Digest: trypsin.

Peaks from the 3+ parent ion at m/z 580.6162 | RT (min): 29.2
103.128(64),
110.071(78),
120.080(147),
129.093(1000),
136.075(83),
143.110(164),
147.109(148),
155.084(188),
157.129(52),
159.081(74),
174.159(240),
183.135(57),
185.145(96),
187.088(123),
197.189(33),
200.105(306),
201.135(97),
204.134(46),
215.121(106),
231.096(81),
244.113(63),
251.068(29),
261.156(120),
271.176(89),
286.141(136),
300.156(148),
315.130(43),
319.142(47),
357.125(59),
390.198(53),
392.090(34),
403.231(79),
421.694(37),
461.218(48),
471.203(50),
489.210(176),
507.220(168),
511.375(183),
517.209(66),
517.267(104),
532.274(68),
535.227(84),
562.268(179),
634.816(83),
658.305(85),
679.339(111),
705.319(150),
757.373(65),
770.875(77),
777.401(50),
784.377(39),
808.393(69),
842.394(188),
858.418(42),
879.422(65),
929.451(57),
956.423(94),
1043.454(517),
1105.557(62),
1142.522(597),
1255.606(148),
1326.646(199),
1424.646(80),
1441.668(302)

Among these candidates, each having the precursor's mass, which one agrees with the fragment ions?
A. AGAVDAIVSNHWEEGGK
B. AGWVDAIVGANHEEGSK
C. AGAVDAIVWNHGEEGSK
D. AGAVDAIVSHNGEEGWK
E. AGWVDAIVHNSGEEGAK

AGAVDAIVSNHWEEGGK, labeled A. Count of matched b and y ions: 13 for A, 1 for B, 7 for C, 9 for D and 2 for E.

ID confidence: 99%
Marked peaks:
Imm-H: 110.07
y4-NH3++: 187.09
b3: 200.11
y2: 204.13
y3: 261.16
int(AVD): 286.14
int(DAI): 300.16
y4: 390.20
y7++: 421.69
y6: 705.32
y14++: 770.88
y8: 956.42
y9: 1043.45
y10: 1142.52
y11: 1255.61
y12: 1326.65
y13-NH3: 1424.65
y13: 1441.67